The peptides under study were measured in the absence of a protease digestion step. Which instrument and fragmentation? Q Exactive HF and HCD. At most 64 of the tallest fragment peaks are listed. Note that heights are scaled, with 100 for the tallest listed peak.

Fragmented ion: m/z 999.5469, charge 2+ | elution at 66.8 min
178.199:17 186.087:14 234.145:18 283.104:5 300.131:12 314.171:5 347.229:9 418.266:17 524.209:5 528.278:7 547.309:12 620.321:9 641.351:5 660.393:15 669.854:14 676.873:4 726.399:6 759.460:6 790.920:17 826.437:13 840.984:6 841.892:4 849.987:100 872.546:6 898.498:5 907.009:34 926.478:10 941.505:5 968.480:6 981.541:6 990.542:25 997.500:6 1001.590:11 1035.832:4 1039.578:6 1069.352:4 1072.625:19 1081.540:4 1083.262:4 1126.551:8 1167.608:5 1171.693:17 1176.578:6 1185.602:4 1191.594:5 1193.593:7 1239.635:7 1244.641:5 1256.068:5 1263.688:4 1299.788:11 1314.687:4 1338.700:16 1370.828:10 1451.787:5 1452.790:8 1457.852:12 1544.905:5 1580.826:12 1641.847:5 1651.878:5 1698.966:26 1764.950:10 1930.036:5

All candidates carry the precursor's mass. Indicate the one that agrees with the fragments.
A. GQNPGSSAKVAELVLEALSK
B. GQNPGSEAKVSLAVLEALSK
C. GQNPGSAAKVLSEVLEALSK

Best fit: A

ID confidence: high, 99%
Ions assigned: 186.09 b2; 234.15 y2; 283.10 b3-NH3; 300.13 b3; 314.17 internal AEL; 347.23 y3; 418.27 y4; 524.21 b6-NH3; 528.28 internal PGSSAK; 547.31 y5; 620.32 b13 2+; 660.39 y6; 669.85 b14 2+; 726.40 b15 2+; 759.46 y7; 790.92 b16 2+; 826.44 b17 2+; 840.98 y17-H2O 2+; 849.99 y17 2+; 872.55 y8; 898.50 y18-NH3 2+; 907.01 y18 2+; 926.48 b10; 990.54 precursor-H2O 2+; 997.50 b11; 1001.59 y9; 1072.63 y10; 1126.55 b12; 1171.69 y11; 1239.64 b13; 1299.79 y12; 1338.70 b14; 1370.83 y13; 1451.79 b15; 1452.79 b15 iso1; 1457.85 y14; 1544.91 y15; 1580.83 b16; 1651.88 b17; 1698.97 y17; 1764.95 b18